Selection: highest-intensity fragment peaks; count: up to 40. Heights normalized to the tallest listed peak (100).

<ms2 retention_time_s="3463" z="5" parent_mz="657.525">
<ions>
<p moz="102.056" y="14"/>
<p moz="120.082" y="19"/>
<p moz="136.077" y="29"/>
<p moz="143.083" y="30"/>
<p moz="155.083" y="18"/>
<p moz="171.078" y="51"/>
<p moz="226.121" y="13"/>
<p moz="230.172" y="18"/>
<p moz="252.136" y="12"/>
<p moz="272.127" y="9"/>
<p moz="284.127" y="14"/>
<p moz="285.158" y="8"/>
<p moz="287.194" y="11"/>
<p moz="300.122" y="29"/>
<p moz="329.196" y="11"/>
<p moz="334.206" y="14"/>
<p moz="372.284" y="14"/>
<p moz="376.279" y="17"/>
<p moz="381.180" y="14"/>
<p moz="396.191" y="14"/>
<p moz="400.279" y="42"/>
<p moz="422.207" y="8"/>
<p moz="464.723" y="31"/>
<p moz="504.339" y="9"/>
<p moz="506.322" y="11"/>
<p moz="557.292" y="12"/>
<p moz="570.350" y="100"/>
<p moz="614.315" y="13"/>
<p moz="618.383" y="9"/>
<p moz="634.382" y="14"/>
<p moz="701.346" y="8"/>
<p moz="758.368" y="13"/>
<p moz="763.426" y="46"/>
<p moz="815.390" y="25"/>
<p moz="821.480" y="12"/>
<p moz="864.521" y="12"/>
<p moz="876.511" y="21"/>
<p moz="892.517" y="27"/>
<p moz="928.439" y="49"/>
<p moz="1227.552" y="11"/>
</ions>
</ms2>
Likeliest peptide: (tmt)-GLP(ox)GPPGAP(ox)GPQGFQGPPGEP(ox)GEP(ox)GGSGPMGPR [20%]; alternatively (tmt)-GLP(ox)GPPGAPGPQGFQGPP(ox)GEP(ox)GEP(ox)GGSGPMGPR [15%]; alternatively something else [65%]
Fragment ions (best match):
  102.056 immonium E
  120.082 immonium F
  143.083 internal-P(ox)G-CO
  155.083 internal-GP
  171.078 internal-P(ox)G
  226.121 internal-PQ
  230.172 cleaved tag
  252.136 internal-GPP
  284.127 internal-PGE
  287.194 b_1
  300.122 internal-GEP(ox)
  329.196 y_3
  372.284 a_2
  381.180 internal-PPGE
  396.191 internal-P(ox)GPQ
  400.279 b_2
  422.207 internal-P(ox)GPPG
  464.723 y_10^2+
  557.292 y_5
  570.350 b_4
  614.315 y_6
  701.346 y_7
  758.368 y_8
  815.390 y_9
  821.480 b_7
  864.521 a_8
  892.517 b_8
  928.439 y_10
  1227.552 y_13

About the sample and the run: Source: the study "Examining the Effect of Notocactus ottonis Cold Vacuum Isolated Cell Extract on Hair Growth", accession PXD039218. Sample conditions: organism: Mus musculus; material: skin; treatment: vehicle (propylene glycol, ethanol, water); time: 1 week; fraction: 4. Protein digestion was performed with trypsin. Fragmentation by HCD; spectra measured on Q Exactive.